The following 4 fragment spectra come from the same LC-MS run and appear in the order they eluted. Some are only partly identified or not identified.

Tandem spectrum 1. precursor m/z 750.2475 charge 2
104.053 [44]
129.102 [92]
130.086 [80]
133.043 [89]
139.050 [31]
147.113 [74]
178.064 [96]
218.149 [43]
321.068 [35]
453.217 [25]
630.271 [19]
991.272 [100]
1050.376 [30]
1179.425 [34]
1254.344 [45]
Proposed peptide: C(+57.02)C(+57.02)ESTSEDC(+57.02)MAK plus a sodium ion in place of a proton (+21.982 Da), site not determined, weak
Neutral mass: 1498.480 Da
Marked peaks: 104.053 (imm(M)) | 129.102 (y1-H2O) | 130.086 (y1-NH3) | 133.043 (a1) | 147.113 (y1) | 218.149 (y2) | 321.068 (b2) | 991.272 (b8) | 1050.376 (y9) | 1179.425 (y10)

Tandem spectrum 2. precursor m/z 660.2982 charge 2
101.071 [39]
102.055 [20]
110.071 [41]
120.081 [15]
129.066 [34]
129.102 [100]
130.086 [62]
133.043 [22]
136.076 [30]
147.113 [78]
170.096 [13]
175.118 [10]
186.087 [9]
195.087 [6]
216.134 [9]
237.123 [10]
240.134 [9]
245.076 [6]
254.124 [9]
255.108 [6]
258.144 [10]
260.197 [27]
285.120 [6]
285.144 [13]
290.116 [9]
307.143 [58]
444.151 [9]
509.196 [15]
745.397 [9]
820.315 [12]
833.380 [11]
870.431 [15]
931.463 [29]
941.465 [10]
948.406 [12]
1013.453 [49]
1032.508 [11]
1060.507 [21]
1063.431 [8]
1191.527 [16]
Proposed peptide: GAGSVDLYLDC(+57.02)K, carrying a sodium ion in place of a proton (+21.982 Da) at an undetermined site, strong
Neutral mass: 1318.582 Da
Marked peaks: 101.071 (a2) | 129.066 (b2) | 129.102 (y1-H2O) | 130.086 (y1-NH3) | 133.043 (imm(C(cam))) | 136.076 (imm(Y)) | 147.113 (y1) | 186.087 (b3) | 255.108 (b4-H2O) | 290.116 (y2-NH3) | 307.143 (y2) | 444.151 (y3) | 833.380 (y6) | 948.406 (y7) | 1013.453 (b10) | 1191.527 (y10)

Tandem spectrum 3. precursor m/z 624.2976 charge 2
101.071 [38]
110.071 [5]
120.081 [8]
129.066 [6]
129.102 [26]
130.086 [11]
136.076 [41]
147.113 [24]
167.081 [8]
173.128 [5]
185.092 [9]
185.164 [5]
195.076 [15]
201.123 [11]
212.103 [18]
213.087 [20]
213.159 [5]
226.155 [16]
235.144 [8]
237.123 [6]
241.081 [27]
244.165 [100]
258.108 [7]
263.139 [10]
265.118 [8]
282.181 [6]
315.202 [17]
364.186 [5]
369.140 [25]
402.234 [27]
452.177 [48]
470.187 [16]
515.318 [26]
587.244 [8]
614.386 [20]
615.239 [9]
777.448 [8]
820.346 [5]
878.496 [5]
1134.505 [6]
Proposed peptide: ISNIPDEYFK, carrying a sodium ion in place of a proton (+21.982 Da) at an undetermined site, weak
Neutral mass: 1246.581 Da
Marked peaks: 120.081 (imm(F)) | 129.102 (y1-H2O) | 130.086 (y1-NH3) | 136.076 (imm(Y)) | 147.113 (y1) | 173.128 (a2) | 201.123 (b2) | 820.346 (y6) | 1134.505 (y9)

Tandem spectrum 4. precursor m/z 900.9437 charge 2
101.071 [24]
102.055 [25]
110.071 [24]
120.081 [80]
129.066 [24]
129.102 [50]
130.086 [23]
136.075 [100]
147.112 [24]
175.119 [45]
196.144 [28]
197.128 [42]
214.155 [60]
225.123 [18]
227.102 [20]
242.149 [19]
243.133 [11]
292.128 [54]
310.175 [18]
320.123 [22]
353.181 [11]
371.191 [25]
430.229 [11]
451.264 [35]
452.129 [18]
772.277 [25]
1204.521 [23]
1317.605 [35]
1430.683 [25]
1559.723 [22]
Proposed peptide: QIEILSGSWPEQTYK, carrying a sodium ion in place of a proton (+21.982 Da) at an undetermined site, weak
Neutral mass: 1799.873 Da
Marked peaks: 101.071 (a1) | 102.055 (imm(E)) | 129.102 (y1-H2O) | 130.086 (y1-NH3) | 136.075 (imm(Y)) | 147.112 (y1) | 214.155 (a2) | 225.123 (b2-NH3) | 242.149 (b2) | 243.133 (IE internal) | 310.175 (y2) | 353.181 (b3-H2O) | 371.191 (b3) | 1204.521 (y10) | 1317.605 (y11) | 1430.683 (y12) | 1559.723 (y13)

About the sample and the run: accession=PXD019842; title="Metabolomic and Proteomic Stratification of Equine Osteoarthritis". Biological source: Equus caballus. Recorded for this sample: material: synovial fluid; extract: ProteoMiner depleted. Protease for the digest: trypsin. What were the spectra measured on? Q Exactive.